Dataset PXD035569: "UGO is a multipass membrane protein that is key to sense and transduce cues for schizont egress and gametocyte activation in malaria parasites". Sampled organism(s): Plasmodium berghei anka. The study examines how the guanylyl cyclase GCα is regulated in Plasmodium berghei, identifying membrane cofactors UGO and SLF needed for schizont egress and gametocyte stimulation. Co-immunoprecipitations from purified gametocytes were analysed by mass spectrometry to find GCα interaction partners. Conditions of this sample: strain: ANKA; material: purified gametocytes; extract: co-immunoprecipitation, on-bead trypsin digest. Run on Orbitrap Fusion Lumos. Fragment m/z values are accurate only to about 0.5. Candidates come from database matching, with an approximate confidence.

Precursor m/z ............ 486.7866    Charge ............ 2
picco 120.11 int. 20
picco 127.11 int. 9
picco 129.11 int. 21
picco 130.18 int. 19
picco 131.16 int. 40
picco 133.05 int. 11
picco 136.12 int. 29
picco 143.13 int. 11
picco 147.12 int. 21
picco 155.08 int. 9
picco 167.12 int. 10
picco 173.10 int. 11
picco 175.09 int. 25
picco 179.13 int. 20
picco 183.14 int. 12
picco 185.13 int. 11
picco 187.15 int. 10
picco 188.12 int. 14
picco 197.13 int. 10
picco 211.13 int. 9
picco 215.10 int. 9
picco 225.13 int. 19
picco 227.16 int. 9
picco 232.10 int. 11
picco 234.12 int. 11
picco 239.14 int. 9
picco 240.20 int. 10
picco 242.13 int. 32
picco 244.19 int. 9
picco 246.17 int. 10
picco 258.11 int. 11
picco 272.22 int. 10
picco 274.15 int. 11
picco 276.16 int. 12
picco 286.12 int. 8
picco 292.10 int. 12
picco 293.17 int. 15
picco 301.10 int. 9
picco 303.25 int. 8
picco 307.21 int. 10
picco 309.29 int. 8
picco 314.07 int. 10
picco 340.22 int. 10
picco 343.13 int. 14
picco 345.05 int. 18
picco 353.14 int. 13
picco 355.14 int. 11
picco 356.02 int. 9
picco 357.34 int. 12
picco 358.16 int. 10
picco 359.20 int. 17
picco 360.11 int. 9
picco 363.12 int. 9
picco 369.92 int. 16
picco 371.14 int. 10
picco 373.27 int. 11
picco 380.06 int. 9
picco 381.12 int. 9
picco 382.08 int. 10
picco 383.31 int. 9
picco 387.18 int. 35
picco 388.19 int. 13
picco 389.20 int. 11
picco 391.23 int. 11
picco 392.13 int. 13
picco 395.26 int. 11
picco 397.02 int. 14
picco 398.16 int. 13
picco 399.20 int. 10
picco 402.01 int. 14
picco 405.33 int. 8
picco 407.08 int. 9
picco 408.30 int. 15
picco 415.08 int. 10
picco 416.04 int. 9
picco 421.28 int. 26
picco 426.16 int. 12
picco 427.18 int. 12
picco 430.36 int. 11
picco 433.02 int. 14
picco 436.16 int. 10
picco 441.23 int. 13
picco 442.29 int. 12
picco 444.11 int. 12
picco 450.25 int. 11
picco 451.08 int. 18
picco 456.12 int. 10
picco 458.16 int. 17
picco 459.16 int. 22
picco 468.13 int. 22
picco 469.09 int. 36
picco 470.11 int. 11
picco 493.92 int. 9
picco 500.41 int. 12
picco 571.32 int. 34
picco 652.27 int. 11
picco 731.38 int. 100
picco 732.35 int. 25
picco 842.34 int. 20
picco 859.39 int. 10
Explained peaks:
731.38 y6
387.18 y3
571.32 y5
242.13 b2
732.35 y6 M+1
175.09 y1
225.13 b2-NH3
388.19 y3 M+1
500.41 y4
274.15 y2
456.12 b4-NH3
859.39 y7
Peptide call: LQC(+57.02)AILVR
Match confidence: 99%
Modified residues: carbamidomethylation on C3
Calculated monoisotopic mass: 971.5586 Da
Share of listed intensity explained: 22%
Order not fixed by the main ion series: none